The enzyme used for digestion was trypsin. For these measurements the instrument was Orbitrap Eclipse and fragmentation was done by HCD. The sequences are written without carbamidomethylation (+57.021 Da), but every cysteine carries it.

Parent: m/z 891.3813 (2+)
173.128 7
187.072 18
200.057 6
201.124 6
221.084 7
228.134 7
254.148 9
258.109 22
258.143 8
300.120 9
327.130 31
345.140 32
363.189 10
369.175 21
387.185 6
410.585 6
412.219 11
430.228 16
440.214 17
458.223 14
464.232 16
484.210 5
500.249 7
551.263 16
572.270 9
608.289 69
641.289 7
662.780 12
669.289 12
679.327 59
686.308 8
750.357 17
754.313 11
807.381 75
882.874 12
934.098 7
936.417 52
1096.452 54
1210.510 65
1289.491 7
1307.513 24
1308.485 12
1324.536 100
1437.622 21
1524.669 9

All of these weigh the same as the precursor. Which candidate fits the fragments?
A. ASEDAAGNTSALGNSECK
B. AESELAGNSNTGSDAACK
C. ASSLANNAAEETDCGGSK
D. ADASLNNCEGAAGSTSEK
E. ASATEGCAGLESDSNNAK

It's D: ADASLNNCEGAAGSTSEK. Matched ions (b and y): 1 for A, 0 for B, 1 for C, 20 for D and 0 for E.

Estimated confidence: confident, 99%
Ion assignments: 363.189: y3; 464.232: y4; 551.263: y5; 608.289: y6; 679.327: y7; 750.357: y8; 807.381: y9; 936.417: y10; 1096.452: y11; 1210.510: y12; 1324.536: y13; 662.780: y13(2+); 1437.622: y14; 1524.669: y15; 187.072: b2; 258.109: b3; 345.140: b4; 458.223: b5; 572.270: b6; 686.308: b7; 258.143: y2-H2O; 1307.513: y13-NH3; 754.313: y15-NH3(2+); 327.130: b4-H2O; 440.214: b5-H2O; 669.289: b7-NH3; 430.228: a5; 882.874: prec-NH3(2+); 173.128: internal SL-CO; 201.124: internal SL; 228.134: internal LN; 387.185: internal DASL